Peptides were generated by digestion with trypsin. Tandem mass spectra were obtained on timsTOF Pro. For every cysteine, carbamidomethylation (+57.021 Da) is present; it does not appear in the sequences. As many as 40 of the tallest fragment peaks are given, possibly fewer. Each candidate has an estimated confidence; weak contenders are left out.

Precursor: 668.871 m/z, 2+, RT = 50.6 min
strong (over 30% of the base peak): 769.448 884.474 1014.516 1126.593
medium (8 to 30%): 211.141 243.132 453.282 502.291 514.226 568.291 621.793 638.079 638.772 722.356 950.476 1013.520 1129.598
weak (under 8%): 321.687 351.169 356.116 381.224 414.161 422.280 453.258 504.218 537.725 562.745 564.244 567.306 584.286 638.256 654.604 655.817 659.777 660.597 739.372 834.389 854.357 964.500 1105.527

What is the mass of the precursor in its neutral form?
1335.727 Da, where the mass equals 2 times (m/z − 1.00728).

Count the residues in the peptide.
The peptide has 12 residues.

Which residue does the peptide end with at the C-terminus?
Arginine (R).

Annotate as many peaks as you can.
211.141 b2, 243.132 int. IE, 502.291 y4, 568.291 b5, 769.448 y7, 884.474 y8, 950.476 b9, 1013.520 y9, 1126.593 y10

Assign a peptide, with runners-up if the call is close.
#1 PLIEDPAVDVIR (prob. 0.99)